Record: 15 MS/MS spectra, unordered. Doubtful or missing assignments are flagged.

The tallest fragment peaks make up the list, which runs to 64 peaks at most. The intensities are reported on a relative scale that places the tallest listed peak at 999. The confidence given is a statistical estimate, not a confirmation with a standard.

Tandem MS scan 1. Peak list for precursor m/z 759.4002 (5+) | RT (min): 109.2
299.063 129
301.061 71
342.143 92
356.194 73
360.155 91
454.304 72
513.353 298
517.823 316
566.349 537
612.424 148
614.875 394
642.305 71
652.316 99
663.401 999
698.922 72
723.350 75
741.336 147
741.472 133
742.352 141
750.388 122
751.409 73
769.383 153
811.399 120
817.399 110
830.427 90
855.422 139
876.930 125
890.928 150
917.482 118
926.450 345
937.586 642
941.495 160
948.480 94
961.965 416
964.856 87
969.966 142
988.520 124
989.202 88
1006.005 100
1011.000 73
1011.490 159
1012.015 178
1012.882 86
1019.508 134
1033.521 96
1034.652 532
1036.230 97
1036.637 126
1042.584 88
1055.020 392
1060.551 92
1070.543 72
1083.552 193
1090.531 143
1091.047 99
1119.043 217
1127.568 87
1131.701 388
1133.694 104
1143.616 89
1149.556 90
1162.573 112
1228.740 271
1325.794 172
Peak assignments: 513.35 = y4, 612.42 = y5, 741.47 = y6, 937.59 = y8, 1034.65 = y9, 517.82 = y9²⁺, 1131.70 = y10, 566.35 = y10²⁺, 1228.74 = y11, 614.88 = y11²⁺, 1325.79 = y12, 663.40 = y12²⁺, 698.92 = y13²⁺, 1083.55 = y20²⁺, 917.48 = y26³⁺, 964.86 = y28³⁺, 988.52 = y29³⁺, 360.16 = b5, 342.14 = b5-H2O
Possible identities: {"GSSGASVAAAAAAAVAVVESMVTATEVAPPPPPVEVPIRK plus a potassium ion in place of a proton (+37.956 Da), site not determined": "low"}

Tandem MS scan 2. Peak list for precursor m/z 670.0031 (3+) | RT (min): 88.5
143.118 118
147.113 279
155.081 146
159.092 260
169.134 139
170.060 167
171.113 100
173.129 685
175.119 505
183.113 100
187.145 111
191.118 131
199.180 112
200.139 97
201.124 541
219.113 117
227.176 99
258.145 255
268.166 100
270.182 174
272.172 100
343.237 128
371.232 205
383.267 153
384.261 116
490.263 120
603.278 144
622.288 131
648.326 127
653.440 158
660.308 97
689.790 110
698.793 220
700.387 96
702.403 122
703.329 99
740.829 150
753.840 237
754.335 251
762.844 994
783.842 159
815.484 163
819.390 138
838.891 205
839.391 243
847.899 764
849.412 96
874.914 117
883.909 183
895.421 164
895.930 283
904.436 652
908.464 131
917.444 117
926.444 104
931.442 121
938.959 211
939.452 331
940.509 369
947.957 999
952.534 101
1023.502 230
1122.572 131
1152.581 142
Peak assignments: 147.11 = y1, 490.26 = y5, 762.84 = y15²⁺, 819.39 = y16²⁺, 847.90 = y17²⁺, 904.44 = y18²⁺, 947.96 = y19²⁺, 201.12 = b2, 371.23 = b4, 200.14 = y2-H2O, 258.15 = y3-NH3, 753.84 = y15-H2O²⁺, 754.34 = y15-NH3²⁺, 838.89 = y17-H2O²⁺, 839.39 = y17-NH3²⁺, 895.93 = y18-NH3²⁺, 938.96 = y19-H2O²⁺, 939.45 = y19-NH3²⁺, 183.11 = b2-H2O, 173.13 = a2, 343.24 = a4, 143.12 = int(LG-CO), 171.11 = int(LG), 268.17 = int(GLP)
Possible identities: {"ISLGLPVGAVINC(cam)ADNTGAK plus a potassium ion in place of a proton (+37.956 Da), site not determined": "low"}

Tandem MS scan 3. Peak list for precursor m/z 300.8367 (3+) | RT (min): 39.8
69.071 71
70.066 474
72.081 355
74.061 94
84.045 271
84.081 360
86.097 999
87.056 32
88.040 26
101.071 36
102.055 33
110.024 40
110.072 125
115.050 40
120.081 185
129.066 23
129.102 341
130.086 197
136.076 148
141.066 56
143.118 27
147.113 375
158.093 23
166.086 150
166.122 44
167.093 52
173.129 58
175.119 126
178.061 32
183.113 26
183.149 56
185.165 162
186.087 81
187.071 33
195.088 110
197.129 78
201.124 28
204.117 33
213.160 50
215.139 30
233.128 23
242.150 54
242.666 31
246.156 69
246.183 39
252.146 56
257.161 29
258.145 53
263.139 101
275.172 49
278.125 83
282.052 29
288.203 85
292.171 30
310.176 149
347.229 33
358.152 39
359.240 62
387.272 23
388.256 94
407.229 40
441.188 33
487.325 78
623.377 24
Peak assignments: 147.11 = y1, 74.06 = y1²⁺, 246.18 = y2, 347.23 = y3, 623.38 = y5, 141.07 = b2, 278.13 = b3, 441.19 = b4, 129.10 = y1-H2O, 130.09 = y1-NH3, 358.15 = int(GHY), 72.08 = V immonium, 84.08 = K-NH3 immonium, 86.10 = L/I immonium, 110.07 = H immonium, 136.08 = Y immonium
Possible identities: {"T(-h2o)GHYLTVK": "high"}
Molecular formula: C42H65N11O11 | Monoisotopic mass: 899.4865 Da | Protein: ATP-dependent RNA helicase DHX15 (DHX15, O43143) | Species: Homo sapiens | Residues whose order the peaks leave open: T1-G2

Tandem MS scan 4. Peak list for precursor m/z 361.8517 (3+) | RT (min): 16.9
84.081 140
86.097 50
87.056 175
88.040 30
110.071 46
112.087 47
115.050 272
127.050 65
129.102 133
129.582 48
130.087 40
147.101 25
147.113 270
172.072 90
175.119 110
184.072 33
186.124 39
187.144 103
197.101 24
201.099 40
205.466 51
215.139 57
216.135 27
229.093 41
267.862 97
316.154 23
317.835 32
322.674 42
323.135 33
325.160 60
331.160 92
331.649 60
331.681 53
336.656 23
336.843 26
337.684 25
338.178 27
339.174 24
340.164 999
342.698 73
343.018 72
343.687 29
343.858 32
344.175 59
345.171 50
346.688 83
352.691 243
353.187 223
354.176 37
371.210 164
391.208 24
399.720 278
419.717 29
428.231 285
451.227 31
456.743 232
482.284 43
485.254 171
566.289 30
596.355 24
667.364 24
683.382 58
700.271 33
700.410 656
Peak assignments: 175.12 = y1, 342.70 = y7²⁺, 371.21 = y8²⁺, 399.72 = y9²⁺, 428.23 = y10²⁺, 456.74 = y11²⁺, 485.25 = y12²⁺, 115.05 = b2, 172.07 = b3, 229.09 = b4, 482.28 = y4-NH3, 667.36 = y7-NH3, 391.21 = y9-NH3²⁺, 419.72 = y10-NH3²⁺, 87.06 = a2, 201.10 = a4, 112.09 = R-NH3 immonium
Possible identities: {"GGGGGGGGGAPR(me)GR": "high"}
Molecular formula: C41H70N20O15 | Monoisotopic mass: 1082.5330 Da | Protein: Serine/arginine-rich splicing factor 1 (SRSF1, Q07955) | Species: Homo sapiens | Residues whose order the peaks leave open: G8-G13

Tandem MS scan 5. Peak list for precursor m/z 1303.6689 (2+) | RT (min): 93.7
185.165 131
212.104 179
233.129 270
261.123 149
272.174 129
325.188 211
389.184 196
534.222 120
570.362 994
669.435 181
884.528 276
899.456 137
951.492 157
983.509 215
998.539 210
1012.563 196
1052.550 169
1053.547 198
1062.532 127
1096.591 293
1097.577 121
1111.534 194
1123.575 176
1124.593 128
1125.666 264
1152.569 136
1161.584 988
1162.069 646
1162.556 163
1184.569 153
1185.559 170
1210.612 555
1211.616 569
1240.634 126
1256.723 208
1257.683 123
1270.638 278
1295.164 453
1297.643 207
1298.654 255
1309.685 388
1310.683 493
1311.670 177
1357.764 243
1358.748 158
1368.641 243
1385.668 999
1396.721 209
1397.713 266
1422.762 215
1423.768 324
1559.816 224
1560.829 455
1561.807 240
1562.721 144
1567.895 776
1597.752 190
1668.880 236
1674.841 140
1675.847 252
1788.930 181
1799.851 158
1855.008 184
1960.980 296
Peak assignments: 951.49 = y9, 1052.55 = y10, 1123.58 = y11, 1210.61 = y12, 1309.69 = y13, 1422.76 = y14, 1559.82 = y15, 1674.84 = y16, 1211.62 = y23²⁺, 1184.57 = b11, 1297.64 = b12, 1396.72 = b13, 1152.57 = y22-NH3²⁺, 1295.16 = p-NH3²⁺, 534.22 = int(PTYGD), 1053.55 = y10 13C, 1298.65 = b12 13C, 1310.68 = y13 13C, 1397.71 = b13 13C, 1423.77 = y14 13C, 1675.85 = y16 13C
Possible identities: {"LATPTYGDLN(deam)HLVSATMSGVTTSLR": "high"}
Molecular formula: C112H184N30O39S | Monoisotopic mass: 2605.3058 Da | Protein: Tubulin beta-3 chain (TUBB3, Q13509) | Species: Homo sapiens | Residues whose order the peaks leave open: L1-A2, T3-L9, M17-R25

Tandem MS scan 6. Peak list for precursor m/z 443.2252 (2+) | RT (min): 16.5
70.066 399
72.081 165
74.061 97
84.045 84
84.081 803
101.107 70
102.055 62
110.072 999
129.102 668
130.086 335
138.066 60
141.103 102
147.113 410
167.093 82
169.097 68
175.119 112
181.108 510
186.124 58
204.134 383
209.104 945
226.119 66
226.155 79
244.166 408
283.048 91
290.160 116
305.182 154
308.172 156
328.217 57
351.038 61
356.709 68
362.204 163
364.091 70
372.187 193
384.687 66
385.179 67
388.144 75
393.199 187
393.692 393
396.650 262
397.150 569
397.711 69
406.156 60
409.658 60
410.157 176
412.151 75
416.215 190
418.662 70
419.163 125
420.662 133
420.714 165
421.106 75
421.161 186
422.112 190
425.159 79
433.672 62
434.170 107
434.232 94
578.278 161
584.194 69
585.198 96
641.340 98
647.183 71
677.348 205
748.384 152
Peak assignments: 147.11 = y1, 305.18 = y3, 578.28 = y5, 677.35 = y6, 748.38 = y7, 209.10 = b2, 308.17 = b3, 129.10 = y1-H2O, 130.09 = y1-NH3, 290.16 = b3-H2O, 181.11 = a2, 72.08 = V immonium, 74.06 = T immonium, 84.08 = K-NH3 immonium, 101.11 = K immonium, 110.07 = H immonium
Possible identities: {"HAVSE(cam)GTK": "low"}

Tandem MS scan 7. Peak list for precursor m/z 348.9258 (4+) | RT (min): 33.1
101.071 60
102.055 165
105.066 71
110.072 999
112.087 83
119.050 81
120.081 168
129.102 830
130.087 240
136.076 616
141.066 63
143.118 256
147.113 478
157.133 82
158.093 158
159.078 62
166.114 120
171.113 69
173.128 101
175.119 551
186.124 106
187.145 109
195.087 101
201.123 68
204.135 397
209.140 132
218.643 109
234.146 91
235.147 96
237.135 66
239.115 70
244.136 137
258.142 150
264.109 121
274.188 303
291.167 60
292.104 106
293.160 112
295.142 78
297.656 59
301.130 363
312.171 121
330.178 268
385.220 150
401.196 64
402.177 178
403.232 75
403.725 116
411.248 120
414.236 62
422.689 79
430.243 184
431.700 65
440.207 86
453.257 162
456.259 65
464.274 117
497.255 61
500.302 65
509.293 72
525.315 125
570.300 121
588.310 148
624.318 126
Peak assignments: -
Possible identities: none found

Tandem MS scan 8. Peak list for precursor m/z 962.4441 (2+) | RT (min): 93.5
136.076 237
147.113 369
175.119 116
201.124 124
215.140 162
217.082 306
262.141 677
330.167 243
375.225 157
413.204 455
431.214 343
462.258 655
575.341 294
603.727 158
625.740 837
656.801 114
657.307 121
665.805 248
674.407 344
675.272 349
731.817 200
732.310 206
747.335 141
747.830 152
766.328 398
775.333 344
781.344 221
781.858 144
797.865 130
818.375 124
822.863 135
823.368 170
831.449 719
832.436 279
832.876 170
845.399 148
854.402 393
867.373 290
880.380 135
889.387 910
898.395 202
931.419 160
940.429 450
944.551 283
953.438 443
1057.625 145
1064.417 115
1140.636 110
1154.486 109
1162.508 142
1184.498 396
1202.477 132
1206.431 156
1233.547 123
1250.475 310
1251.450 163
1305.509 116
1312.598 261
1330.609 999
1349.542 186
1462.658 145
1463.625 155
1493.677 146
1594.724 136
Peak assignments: 147.11 = y1, 262.14 = y2, 375.23 = y3, 462.26 = y4, 575.34 = y5, 674.41 = y6, 1162.51 = y10, 1233.55 = y11, 1330.61 = y12, 665.81 = y12²⁺, 1493.68 = y13, 747.34 = y13²⁺, 1594.72 = y14, 797.87 = y14²⁺, 854.40 = y15²⁺, 217.08 = b2, 330.17 = b3, 431.21 = b4, 1250.48 = b11, 1349.54 = b12, 1462.66 = b13, 940.43 = y8-H2O, 1312.60 = y12-H2O, 656.80 = y12-H2O²⁺, 657.31 = y12-NH3²⁺, 845.40 = y15-H2O²⁺, 413.20 = b4-H2O, 953.44 = p-H2O²⁺, 201.12 = int(IS), 215.14 = int(IT), 136.08 = Y immonium
Possible identities: {"TDITYPAGFMDVISIDK with a potassium ion in place of a proton (+37.956 Da) (unlocalised)": "high"}
Protein: Small ribosomal subunit protein eS4, X isoform (RPS4X, P62701) | Species: Homo sapiens

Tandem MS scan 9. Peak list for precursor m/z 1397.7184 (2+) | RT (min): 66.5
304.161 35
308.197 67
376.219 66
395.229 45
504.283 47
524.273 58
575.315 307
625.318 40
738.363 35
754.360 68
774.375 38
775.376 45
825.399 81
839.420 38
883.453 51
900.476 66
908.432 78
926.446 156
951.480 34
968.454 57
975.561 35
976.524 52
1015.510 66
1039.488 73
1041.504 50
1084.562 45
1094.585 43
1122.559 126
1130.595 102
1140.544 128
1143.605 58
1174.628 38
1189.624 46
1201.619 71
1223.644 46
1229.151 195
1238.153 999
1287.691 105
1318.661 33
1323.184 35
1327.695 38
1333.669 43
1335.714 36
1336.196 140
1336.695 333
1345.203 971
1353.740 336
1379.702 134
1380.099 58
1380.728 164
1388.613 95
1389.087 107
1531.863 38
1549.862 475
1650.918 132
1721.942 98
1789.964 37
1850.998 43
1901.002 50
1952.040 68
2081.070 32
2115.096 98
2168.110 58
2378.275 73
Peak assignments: 376.22 = y3, 504.28 = y4, 575.32 = y5, 738.36 = b7, 839.42 = b8, 968.45 = b9, 1039.49 = b10, 1140.54 = b11, 2168.11 = y19-H2O, 1084.56 = y19-H2O²⁺, 1318.66 = b13-H2O
Possible identities: {"DVPPLSETEATPVPIKDM(cam)EIAQTQK": "very low", "DVPPLSETEATPVPIKDME(cam)IAQTQK": "very low", "DVPPLSETEATPVPIK(cam)DMEIAQTQK": "very low", "DVPPLSETEATPVPIKD(cam)MEIAQTQK": "very low"}

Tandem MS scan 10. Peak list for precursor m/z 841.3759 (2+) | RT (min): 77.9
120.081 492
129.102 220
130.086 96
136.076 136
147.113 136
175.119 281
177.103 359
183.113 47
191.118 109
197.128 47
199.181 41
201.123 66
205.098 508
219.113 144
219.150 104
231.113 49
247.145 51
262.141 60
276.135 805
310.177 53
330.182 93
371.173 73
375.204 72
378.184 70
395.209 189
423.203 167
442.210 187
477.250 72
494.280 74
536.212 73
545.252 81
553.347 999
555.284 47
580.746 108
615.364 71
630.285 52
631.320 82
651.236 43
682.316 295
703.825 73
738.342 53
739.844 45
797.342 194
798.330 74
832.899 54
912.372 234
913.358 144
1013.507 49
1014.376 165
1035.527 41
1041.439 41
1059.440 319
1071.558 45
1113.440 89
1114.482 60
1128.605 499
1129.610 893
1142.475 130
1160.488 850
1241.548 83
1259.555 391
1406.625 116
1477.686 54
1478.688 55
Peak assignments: 147.11 = y1, 262.14 = y2, 545.25 = y5, 682.32 = y6, 797.34 = y7, 912.37 = y8, 1059.44 = y9, 1160.49 = y10, 580.75 = y10²⁺, 1259.56 = y11, 630.29 = y11²⁺, 1406.63 = y12, 205.10 = b2, 276.14 = b3, 423.20 = b4, 129.10 = y1-H2O, 130.09 = y1-NH3, 1142.48 = y10-H2O, 1241.55 = y11-H2O, 177.10 = a2, 395.21 = a4, 183.11 = int(VT-H2O), 191.12 = int(FA-CO), 201.12 = int(VT), 219.11 = int(FA), 219.15 = int(FV-CO), 247.15 = int(FV), 120.08 = F immonium
Possible identities: {"GFAFVTFDDHD(-h2o)SVDK": "low", "GFAFVTFDDHDS(-h2o)VDK": "very low"}

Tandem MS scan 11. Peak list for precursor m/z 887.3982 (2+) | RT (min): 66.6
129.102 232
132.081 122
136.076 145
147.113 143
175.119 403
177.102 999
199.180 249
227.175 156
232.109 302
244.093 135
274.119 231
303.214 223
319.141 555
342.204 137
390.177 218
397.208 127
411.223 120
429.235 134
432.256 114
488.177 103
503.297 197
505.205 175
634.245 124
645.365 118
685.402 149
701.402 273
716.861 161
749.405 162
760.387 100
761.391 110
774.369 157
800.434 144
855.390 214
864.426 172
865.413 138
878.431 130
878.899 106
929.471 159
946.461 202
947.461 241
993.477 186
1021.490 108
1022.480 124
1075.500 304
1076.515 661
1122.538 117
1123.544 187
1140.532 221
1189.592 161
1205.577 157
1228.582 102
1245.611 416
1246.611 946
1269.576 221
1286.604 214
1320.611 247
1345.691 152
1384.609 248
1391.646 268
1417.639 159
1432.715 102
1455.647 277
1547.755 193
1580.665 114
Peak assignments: 175.12 = y1, 303.21 = y2, 432.26 = y3, 503.30 = y4, 749.41 = y6, 864.43 = y7, 993.48 = y8, 1140.53 = y9, 1269.58 = y10, 1384.61 = y11, 1455.65 = y12, 319.14 = b2, 390.18 = b3, 505.21 = b4, 634.25 = b5, 685.40 = y6-CH4SO, 929.47 = y8-CH4SO, 1122.54 = y9-H2O, 1205.58 = y10-CH4SO, 1320.61 = y11-CH4SO, 1391.65 = y12-CH4SO, 488.18 = b4-NH3, 177.10 = a1, 855.39 = p-CH4SO²⁺
Possible identities: {"(cam)-FNADEFEDM(ox)VAEKR": "moderate"}

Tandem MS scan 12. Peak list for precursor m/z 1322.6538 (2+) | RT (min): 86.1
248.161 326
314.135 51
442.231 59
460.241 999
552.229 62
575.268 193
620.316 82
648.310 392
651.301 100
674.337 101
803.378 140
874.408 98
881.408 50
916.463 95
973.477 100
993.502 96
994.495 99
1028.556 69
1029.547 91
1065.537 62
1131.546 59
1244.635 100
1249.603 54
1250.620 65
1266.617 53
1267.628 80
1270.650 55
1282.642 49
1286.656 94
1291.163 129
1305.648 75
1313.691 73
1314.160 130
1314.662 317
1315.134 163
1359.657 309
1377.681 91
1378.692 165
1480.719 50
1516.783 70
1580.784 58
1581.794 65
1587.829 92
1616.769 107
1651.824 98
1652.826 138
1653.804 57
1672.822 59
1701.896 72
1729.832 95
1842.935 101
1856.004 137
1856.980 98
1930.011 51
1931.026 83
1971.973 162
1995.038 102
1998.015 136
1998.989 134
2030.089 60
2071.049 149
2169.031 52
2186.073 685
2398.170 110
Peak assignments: 1378.69 = y12, 1580.78 = y14, 1651.82 = y15, 552.23 = b5, 651.30 = b6, 993.50 = b9, 1266.62 = b12, 1516.78 = y14-CH4SO, 1587.83 = y15-CH4SO, 1930.01 = y18-CH4SO, 1131.55 = y20-NH3²⁺, 1249.60 = b12-NH3, 1314.16 = p-NH3²⁺, 1267.63 = b12 13C, 1314.66 = p-NH3²⁺ 13C, 1581.79 = y14 13C, 1652.83 = y15 13C, 1931.03 = y18-CH4SO 13C
Possible identities: {"GHNGWVTQIATTPQ(deam)FPDM(ox)ILSASR": "low"}

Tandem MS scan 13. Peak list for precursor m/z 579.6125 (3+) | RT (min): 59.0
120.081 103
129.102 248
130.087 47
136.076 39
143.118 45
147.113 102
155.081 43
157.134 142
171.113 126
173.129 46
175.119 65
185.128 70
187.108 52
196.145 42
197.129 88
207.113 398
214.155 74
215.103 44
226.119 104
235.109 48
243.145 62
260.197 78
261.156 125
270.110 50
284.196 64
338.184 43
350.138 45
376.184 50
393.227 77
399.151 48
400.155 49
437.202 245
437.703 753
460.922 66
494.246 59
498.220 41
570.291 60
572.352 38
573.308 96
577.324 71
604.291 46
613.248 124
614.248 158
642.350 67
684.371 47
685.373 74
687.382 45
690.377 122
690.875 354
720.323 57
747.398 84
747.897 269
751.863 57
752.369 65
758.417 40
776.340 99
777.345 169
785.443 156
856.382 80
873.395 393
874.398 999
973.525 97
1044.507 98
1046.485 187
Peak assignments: 147.11 = y1, 260.20 = y2, 1046.49 = y9, 751.86 = y13²⁺, 235.11 = b2, 350.14 = b3, 129.10 = y1-H2O, 130.09 = y1-NH3, 874.40 = y7-H2O, 437.70 = y7-H2O²⁺, 207.11 = a2, 120.08 = F immonium, 752.37 = y13²⁺ 13C
Possible identities: {"SFDVNKPGC(cam)EVDD(me)LK": "very low", "SFDVNKPGC(cam)EVD(me)DLK": "very low", "SFDVNKPGC(cam)E(me)VDDLK": "very low"}

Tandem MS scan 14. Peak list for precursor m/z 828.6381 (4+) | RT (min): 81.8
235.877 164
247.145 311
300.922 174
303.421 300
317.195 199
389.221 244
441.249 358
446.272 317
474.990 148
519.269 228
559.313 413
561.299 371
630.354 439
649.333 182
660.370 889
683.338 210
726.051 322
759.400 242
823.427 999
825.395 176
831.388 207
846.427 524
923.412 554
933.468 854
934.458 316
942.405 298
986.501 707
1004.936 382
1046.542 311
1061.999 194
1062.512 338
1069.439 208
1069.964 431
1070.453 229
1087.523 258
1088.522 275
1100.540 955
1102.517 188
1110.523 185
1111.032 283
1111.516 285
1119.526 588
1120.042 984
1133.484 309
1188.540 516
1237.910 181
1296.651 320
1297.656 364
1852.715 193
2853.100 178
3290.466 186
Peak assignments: 317.20 = y3, 559.31 = y5, 630.35 = y6, 759.40 = y7, 846.43 = y8, 933.47 = y9, 1046.54 = y10, 923.41 = b16²⁺, 1004.94 = b17²⁺, 1133.48 = b19²⁺
Possible identities: {"AKVDEFPLC(cam)GHM(ox)VSD(me)EYEQLSSEALEAAR": "very low", "AK(me)VDEFPLC(cam)GHM(ox)VSDEYEQLSSEALEAAR": "very low", "AKVD(me)EFPLC(cam)GHM(ox)VSDEYEQLSSEALEAAR": "very low", "AKVDEFPLC(cam)GHM(ox)VSDE(me)YEQLSSEALEAAR": "very low"}

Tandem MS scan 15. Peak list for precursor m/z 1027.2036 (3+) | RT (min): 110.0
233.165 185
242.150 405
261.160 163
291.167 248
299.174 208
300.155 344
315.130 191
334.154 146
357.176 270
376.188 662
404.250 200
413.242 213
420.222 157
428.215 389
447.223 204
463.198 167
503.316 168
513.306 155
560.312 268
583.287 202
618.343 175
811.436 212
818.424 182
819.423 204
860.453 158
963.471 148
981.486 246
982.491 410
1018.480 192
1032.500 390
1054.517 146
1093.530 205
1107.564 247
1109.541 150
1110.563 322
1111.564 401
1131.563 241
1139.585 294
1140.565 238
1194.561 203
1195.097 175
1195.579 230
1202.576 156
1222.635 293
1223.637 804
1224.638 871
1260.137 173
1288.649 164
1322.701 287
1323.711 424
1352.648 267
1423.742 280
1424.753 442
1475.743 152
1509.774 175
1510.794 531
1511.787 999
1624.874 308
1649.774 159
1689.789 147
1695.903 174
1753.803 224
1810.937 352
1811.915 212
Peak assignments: 420.22 = y3, 583.29 = y4, 1194.56 = y9, 1352.65 = y11, 1753.80 = y14, 1054.52 = y17²⁺, 1139.59 = y19²⁺, 1260.14 = y21²⁺, 261.16 = b2, 376.19 = b3, 560.31 = b5, 981.49 = y16-H2O²⁺, 1107.56 = y19-CH4SO²⁺, 1195.10 = y20-NH3²⁺, 233.17 = a2
Possible identities: {"LFDLALQGLQLLSQWSAHVM(ox)EVYSWK with an M+1 precursor": "high"}
Molecular formula: C144H216N34O39S | Monoisotopic mass: 3077.5685 Da | Protein: Cytoplasmic FMR1-interacting protein 1 (CYFIP1, Q7L576) | Species: Homo sapiens | Residues whose order the peaks leave open: L1-F2, L4-A5, L6-Q7, G8-L9, Q10-L12, S13-W15, S16-A17, H18-V22, S24-K26

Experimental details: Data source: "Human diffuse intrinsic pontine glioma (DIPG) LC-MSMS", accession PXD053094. Material from Homo sapiens was analysed. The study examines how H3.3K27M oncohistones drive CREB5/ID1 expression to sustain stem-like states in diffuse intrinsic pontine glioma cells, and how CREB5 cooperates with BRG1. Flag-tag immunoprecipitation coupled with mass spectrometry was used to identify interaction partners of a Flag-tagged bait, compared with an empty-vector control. Experimental condition: material: anti-Flag immunoprecipitate from whole-cell lysate; extract: Flag affinity pull-down, SDS-PAGE gel bands. Proteolytic enzyme: trypsin. The peptide ions were fragmented by HCD; the mass spectrometer was Q Exactive HF.